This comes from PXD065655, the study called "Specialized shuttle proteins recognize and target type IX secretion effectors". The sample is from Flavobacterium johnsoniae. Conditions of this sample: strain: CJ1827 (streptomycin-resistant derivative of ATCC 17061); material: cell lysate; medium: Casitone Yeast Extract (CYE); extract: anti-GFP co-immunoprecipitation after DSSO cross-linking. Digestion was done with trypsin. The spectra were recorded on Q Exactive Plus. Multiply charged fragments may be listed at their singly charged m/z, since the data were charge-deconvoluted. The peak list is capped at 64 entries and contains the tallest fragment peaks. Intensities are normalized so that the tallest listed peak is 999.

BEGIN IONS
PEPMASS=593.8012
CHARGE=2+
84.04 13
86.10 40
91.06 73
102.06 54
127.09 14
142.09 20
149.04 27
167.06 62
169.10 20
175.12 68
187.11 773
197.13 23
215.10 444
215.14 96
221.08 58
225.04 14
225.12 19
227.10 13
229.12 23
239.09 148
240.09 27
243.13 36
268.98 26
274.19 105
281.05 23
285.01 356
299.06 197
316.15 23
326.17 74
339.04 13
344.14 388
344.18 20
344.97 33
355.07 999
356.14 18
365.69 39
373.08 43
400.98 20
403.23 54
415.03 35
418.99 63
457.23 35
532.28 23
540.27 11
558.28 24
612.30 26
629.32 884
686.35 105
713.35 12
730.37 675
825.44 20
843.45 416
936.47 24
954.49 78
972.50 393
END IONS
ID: DVEITPEEVR 99%
Mass error: +0.1 ppm
Matched intensity: 67%
Bond coverage: 8 of 9
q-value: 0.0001
Precursor neutral mass: 1185.588 Da
Order taken from the database: D1-V2
Explained peaks: 84.04 = E-H2O immonium; 86.10 = L/I immonium; 102.06 = E immonium; 175.12 = y1; 187.11 = a2; 197.13 = IT-H2O internal; 215.10 = b2; 215.14 = IT internal; 225.12 = EI-H2O internal; 227.10 = PE internal; 229.12 = VE internal; 243.13 = EI internal; 274.19 = y2; 316.15 = a3; 326.17 = EIT-H2O internal; 344.14 = b3; 344.18 = EIT internal; 356.14 = PEE internal; 365.69 = y6++; 403.23 = y3; 457.23 = b4; 532.28 = y4; 540.27 = b5-H2O; 558.28 = b5; 612.30 = y5-NH3; 629.32 = y5; 713.35 = y6-NH3; 730.37 = y6; 843.45 = y7; 954.49 = y8-H2O; 972.50 = y8